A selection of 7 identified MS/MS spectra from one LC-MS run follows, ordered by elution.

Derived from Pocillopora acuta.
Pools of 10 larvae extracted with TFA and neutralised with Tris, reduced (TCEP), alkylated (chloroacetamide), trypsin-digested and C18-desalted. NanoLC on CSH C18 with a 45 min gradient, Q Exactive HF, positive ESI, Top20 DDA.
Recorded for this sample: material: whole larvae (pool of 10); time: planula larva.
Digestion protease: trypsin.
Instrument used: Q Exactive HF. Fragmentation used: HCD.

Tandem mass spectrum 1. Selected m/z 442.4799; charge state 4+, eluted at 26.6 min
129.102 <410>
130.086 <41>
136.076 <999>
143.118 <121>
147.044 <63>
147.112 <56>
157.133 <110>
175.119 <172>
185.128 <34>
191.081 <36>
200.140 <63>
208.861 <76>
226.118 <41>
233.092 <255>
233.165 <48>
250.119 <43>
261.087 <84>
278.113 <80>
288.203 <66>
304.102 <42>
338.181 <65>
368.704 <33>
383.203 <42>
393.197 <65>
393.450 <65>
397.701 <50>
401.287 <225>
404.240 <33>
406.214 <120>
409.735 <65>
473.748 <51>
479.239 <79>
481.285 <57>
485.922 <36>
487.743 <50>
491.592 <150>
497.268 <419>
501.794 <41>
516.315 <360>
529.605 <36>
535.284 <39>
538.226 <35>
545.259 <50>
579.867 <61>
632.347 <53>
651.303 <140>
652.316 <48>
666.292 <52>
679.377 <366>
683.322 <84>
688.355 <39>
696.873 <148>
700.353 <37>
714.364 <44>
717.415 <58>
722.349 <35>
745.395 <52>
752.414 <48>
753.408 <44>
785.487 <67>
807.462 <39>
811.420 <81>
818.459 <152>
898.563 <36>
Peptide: YNPERWNKYDLIR 99%
Precursor error: +0.3 ppm | Observed mass: 1765.890 Da
Fragment assignments: y1 at 175.12, y2 at 288.20, y3 at 401.29, y4 at 516.32, y5 at 679.38, y6^2 at 404.24, y9^2 at 632.35, y10^2 at 696.87, y11^2 at 745.40, y11^3 at 497.27, y12^3 at 535.28, b2 at 278.11, y10-17^2 at 688.36, b2-17 at 261.09, a2 at 250.12, int(PER) at 383.20, int(PERWN) at 683.32, int(PERWNK) at 811.42, immonium Y at 136.08

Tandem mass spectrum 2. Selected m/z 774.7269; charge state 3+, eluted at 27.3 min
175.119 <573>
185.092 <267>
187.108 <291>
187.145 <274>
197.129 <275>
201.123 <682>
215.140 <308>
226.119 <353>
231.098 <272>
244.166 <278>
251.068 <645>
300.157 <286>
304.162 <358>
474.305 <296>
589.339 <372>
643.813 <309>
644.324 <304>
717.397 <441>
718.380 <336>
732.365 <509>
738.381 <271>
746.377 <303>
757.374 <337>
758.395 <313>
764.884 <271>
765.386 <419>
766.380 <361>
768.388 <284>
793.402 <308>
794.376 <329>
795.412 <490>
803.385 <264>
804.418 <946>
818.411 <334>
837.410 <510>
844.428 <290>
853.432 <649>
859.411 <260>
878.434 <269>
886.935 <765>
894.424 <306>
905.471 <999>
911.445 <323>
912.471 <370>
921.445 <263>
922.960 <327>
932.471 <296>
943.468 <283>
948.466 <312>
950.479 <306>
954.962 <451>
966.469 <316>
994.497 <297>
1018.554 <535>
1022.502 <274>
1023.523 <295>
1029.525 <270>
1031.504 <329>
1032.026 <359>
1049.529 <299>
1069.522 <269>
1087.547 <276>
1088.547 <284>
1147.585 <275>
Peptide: GAMTTEQIKNTELTSQDIVSR 90%
Precursor error: +2.4 ppm | Observed mass: 2321.159 Da
Fragment assignments: y1 at 175.12, y4 at 474.31, y5 at 589.34, y6 at 717.40, y7 at 804.42, y8 at 905.47, y9 at 1018.55, y10 at 1147.59, y18^2 at 1032.03, b15^2 at 803.39, y18-17^2 at 1023.52, y19-18^2 at 1088.55, b9-17 at 943.47, b12-18^2 at 643.81, b15-18^2 at 794.38, b19-17^2 at 1022.50

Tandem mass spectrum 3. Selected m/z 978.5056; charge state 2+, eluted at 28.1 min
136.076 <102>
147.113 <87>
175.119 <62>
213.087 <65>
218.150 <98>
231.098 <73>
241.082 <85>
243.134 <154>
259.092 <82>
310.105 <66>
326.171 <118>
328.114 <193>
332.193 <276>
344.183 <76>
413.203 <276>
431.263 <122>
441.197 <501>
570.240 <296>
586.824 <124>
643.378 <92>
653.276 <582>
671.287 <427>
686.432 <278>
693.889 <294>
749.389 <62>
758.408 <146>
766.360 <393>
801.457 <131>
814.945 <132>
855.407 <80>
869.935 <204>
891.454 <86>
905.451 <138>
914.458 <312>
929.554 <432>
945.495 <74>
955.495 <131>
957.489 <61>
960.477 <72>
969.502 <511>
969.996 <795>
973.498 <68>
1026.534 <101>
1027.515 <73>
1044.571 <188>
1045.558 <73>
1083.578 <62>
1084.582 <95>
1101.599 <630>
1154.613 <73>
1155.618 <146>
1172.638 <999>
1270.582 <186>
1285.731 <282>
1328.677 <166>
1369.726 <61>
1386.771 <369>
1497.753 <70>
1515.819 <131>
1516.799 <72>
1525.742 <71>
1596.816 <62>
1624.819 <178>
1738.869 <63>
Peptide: [-17.0265]-QSELETIAGDKDRVVNAK 99%
Precursor error: +0.3 ppm | Observed mass: 1954.997 Da
Fragment assignments: y1 at 147.11, y2 at 218.15, y3 at 332.19, y4 at 431.26, y6 at 686.43, y7 at 801.46, y8 at 929.55, y9 at 1044.57, y10 at 1101.60, y11 at 1172.64, y11^2 at 586.82, y12 at 1285.73, y13 at 1386.77, y13^2 at 693.89, y14 at 1515.82, y14^2 at 758.41, y15^2 at 814.95, b3 at 328.11, b4 at 441.20, b5 at 570.24, b6 at 671.29, b8 at 855.41, b12 at 1270.58, b14 at 1525.74, b15 at 1624.82, b16 at 1738.87, b16^2 at 869.94, b17^2 at 905.45, y10-18 at 1083.58, y10-17 at 1084.58, y11-17 at 1155.62, b3-18 at 310.11, b6-18 at 653.28, b7-18 at 766.36, a4 at 413.20, a14 at 1497.75, a15 at 1596.82, precursor-18^2 at 969.50, precursor-17^2 at 970.00, int(ET-18) at 213.09, int(ET) at 231.10, int(EL) at 243.13, int(LET-18) at 326.17, int(LET) at 344.18

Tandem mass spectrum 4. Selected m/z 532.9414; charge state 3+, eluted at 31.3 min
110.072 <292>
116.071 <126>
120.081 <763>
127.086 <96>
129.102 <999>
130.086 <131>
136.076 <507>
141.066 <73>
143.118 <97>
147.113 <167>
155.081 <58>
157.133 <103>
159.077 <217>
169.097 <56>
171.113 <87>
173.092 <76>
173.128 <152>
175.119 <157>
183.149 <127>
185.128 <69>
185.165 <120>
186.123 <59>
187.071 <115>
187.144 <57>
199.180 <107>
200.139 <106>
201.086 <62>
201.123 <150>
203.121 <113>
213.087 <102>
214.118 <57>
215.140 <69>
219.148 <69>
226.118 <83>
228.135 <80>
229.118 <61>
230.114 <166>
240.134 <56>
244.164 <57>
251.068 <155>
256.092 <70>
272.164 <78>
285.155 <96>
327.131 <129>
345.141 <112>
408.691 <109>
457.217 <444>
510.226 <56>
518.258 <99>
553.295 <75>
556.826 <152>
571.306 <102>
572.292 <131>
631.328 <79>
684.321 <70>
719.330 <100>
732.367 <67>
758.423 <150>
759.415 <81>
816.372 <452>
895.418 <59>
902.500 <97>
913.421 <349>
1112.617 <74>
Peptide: DASAILLPPGEEEQK 99%
Precursor error: -1.2 ppm | Observed mass: 1595.802 Da
Fragment assignments: y1 at 147.11, y6 at 719.33, y7 at 816.37, y7^2 at 408.69, y8 at 913.42, y8^2 at 457.22, b2 at 187.07, b4 at 345.14, b6 at 571.31, y1-18 at 129.10, y1-17 at 130.09, y8-18 at 895.42, b3-18 at 256.09, b4-18 at 327.13, b6-18 at 553.30, a2 at 159.08, int(ASA) at 230.11

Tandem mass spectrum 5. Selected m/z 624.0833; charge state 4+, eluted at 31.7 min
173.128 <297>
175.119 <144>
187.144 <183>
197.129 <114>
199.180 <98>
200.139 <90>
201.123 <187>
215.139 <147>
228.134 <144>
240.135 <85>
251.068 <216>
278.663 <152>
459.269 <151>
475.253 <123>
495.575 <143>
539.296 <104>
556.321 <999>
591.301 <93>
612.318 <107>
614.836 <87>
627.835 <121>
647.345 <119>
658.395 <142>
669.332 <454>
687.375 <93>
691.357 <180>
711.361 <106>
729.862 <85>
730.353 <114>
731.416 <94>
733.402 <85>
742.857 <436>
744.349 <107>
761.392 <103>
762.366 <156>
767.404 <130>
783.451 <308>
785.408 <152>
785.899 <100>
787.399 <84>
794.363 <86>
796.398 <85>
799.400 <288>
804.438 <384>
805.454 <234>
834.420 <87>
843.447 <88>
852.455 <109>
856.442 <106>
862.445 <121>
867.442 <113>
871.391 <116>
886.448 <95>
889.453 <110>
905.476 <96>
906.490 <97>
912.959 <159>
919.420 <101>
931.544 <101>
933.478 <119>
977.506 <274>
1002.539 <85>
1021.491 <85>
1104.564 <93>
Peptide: SRNVAYLPHGQNM[+15.9949]LLNLPVGRQ 90%
Precursor error: -1.2 ppm | Observed mass: 2492.304 Da
Fragment assignments: y4 at 459.27, y5 at 556.32, y5^2 at 278.66, y7 at 783.45, b6 at 691.36, b7 at 804.44, b11^2 at 612.32, b13^2 at 742.86, b13^3 at 495.58, b14^2 at 799.40, b16^2 at 912.96, y5-17 at 539.30

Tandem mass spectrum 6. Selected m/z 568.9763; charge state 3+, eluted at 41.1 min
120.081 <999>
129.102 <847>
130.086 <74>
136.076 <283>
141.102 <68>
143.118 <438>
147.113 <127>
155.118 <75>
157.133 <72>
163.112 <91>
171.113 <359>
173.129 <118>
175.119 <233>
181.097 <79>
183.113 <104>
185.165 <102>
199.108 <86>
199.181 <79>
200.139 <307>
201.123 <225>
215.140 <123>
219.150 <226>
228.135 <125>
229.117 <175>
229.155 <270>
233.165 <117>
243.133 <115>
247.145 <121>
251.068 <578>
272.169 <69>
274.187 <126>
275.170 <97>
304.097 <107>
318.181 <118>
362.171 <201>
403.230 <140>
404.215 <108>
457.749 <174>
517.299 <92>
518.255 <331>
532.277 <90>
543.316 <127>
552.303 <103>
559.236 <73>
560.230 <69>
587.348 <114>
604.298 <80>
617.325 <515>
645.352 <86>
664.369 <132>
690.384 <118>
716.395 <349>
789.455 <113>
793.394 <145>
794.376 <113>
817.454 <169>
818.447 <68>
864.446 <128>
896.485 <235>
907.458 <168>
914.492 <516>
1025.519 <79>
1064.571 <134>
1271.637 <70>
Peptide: NLDGKLSLAEFIEGAK 99%
Precursor error: -1.4 ppm | Observed mass: 1703.907 Da
Fragment assignments: y1 at 147.11, y3 at 275.17, y4 at 404.22, y5 at 517.30, y6 at 664.37, y8 at 864.45, y10 at 1064.57, b2 at 228.14, y1-18 at 129.10, y1-17 at 130.09, y2-17 at 201.12, a2 at 200.14, immonium F at 120.08

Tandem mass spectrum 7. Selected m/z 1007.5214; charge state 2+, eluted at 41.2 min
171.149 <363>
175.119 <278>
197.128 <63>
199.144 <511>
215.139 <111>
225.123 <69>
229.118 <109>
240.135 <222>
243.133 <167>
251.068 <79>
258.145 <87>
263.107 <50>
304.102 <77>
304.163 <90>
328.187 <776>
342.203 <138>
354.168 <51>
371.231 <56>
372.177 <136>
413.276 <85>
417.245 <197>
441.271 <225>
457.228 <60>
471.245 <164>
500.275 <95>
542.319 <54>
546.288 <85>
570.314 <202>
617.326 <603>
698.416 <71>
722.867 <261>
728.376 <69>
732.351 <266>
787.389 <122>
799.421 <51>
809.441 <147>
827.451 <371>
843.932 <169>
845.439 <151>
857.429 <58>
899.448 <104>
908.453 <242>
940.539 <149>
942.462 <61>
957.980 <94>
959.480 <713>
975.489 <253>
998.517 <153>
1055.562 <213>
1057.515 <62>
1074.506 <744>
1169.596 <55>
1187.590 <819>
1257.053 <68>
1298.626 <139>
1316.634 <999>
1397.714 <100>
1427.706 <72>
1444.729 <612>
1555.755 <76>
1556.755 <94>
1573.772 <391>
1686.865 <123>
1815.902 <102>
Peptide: VVELEKEIDNLDAELER 99%
Precursor error: +0.8 ppm | Observed mass: 2013.028 Da
Fragment assignments: y1 at 175.12, y2 at 304.16, y3 at 417.25, y4 at 546.29, y5 at 617.33, y6 at 732.35, y7 at 845.44, y8 at 959.48, y9 at 1074.51, y10 at 1187.59, y11 at 1316.63, y12 at 1444.73, y12^2 at 722.87, y13 at 1573.77, y13^2 at 787.39, y14 at 1686.87, y14^2 at 843.93, y15 at 1815.90, y15^2 at 908.45, y16^2 at 957.98, b2 at 199.14, b3 at 328.19, b4 at 441.27, b5 at 570.31, b7 at 827.45, b8 at 940.54, b9 at 1055.56, b10 at 1169.60, b12 at 1397.71, y11-18 at 1298.63, y12-17 at 1427.71, y13-18 at 1555.76, y13-17 at 1556.76, y15-18^2 at 899.45, b7-18 at 809.44, a2 at 171.15, a4 at 413.28, a5 at 542.32, precursor-18^2 at 998.52, int(EL-28) at 215.14, int(EL-18) at 225.12, int(VE) at 229.12, int(EK-18) at 240.14, int(EL) at 243.13, int(EK) at 258.15, int(VEL) at 342.20, int(ELE-18) at 354.17, int(LEK) at 371.23, int(ELE) at 372.18, int(VELE) at 471.25, int(ELEK) at 500.28